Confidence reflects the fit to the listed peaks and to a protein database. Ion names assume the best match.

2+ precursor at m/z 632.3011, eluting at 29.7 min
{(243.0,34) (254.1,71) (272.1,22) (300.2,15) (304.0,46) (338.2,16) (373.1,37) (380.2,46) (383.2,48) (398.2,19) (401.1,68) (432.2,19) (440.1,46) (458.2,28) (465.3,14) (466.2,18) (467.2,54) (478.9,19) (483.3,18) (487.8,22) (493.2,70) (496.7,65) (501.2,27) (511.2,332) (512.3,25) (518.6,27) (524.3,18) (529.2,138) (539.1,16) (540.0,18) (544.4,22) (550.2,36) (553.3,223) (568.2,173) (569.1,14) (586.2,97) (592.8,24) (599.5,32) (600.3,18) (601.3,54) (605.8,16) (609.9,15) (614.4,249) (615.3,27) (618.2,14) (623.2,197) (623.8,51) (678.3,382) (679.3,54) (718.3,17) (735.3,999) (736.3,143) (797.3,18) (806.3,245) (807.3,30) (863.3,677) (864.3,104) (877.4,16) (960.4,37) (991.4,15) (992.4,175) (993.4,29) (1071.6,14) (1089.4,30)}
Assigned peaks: 304.0 [y2 +ER]; 467.2 [y3 +Y]; 678.3 [y5 +PN]; 735.3 [y6 +G]; 806.3 [y7 +A]; 863.3 [y8 +G]; 992.4 [y9 +E]; 496.7 [y9(2+)]; 553.3 [y10(2+) +L]; 272.1 [b3 +GTL]; 401.1 [b4 +E]; 458.2 [b5 +G]; 529.2 [b6 +A]; 586.2 [b7 +G]; 797.3 [b9 +PN]; 960.4 [b10 +Y]; 1089.4 [b11 +E]; 254.1 [b3-H2O]; 383.2 [b4-H2O]; 440.1 [b5-H2O]; 511.2 [b6-H2O]; 568.2 [b7-H2O]; 373.1 [a4]; 501.2 [a6]; 623.2 [prec-H2O(2+)]; 512.3 [b6-H2O 13C]; 569.1 [b7-H2O 13C]; 679.3 [y5 13C]; 736.3 [y6 13C]; 807.3 [y7 13C]; 864.3 [y8 13C]; 993.4 [y9 13C]
Suggested sequence: GTLEGAGPNYER
Certainty: secure, 99%
Not ruled out: nothing close
Error: -1.2 ppm
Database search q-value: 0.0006
Stretches of unproven order: G1-T2, P8-N9

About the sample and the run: Protease: trypsin. Instrument: LTQ Orbitrap Velos; fragmentation: CID. Fragments were measured at unit resolution, so match them within 0.5 m/z.